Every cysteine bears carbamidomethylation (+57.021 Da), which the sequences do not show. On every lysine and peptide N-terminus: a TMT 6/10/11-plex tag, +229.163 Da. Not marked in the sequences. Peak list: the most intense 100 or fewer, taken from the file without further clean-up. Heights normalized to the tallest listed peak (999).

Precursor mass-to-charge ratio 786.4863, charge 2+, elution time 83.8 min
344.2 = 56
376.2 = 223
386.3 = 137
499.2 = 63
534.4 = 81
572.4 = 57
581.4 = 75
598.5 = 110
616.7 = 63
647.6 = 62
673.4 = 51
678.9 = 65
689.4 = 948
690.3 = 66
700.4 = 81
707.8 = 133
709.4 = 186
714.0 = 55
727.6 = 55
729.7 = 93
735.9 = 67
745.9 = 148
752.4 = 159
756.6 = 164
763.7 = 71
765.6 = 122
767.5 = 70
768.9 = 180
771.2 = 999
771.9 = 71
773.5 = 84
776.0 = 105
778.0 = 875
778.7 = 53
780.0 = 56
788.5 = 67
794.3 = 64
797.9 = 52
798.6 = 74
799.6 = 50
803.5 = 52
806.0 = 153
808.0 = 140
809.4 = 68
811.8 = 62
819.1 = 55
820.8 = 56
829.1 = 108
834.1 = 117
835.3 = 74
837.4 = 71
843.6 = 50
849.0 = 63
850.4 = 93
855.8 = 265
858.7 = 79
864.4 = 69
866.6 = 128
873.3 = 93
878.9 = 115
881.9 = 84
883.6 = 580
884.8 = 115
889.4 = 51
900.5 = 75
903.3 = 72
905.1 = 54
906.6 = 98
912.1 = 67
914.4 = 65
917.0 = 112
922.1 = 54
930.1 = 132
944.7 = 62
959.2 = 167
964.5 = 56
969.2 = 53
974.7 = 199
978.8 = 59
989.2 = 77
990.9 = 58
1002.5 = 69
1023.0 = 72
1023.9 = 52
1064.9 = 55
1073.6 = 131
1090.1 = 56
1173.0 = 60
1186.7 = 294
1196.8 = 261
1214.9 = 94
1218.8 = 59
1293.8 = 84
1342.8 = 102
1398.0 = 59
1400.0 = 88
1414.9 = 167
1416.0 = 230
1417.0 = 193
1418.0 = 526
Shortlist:
1. RLVWVPSEK (prob. 0.99)
Chemical formula: C68[13C]8H124N16[15N]2O17; Calculated mass: 1570.9601 Da; Error: -1.3 ppm; Share of listed intensity explained: 32%; Bonds covered: 7 of 8; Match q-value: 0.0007; Protein: Myosin-11 (MYH11, P35749); Protein positions: 34-42; Taxon: Homo sapiens; Measured neutral mass: 1570.958 Da
Matched peaks:
mz,ion
376.2,y1
386.3,b1
534.4,b7^2
581.4,b3-NH3
598.5,b3
689.4,y4
690.3,y4+i
767.5,b4-NH3
778.0,p-H2O^2
788.5,y5
866.6,b5-NH3
883.6,b5
884.8,b5+i
1073.6,y7
1186.7,y8
1196.8,b8

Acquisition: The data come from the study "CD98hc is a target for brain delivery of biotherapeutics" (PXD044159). Species sampled: Homo sapiens. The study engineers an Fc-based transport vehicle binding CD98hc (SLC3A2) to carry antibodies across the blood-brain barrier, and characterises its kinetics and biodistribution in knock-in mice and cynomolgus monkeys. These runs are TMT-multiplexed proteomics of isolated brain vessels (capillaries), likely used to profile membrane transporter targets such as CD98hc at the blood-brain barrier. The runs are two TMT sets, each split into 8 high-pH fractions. The protease used was trypsin. The spectra come from Orbitrap Fusion, and fragmentation was by CID. Fragments were measured at unit resolution, so match them within 0.5 m/z.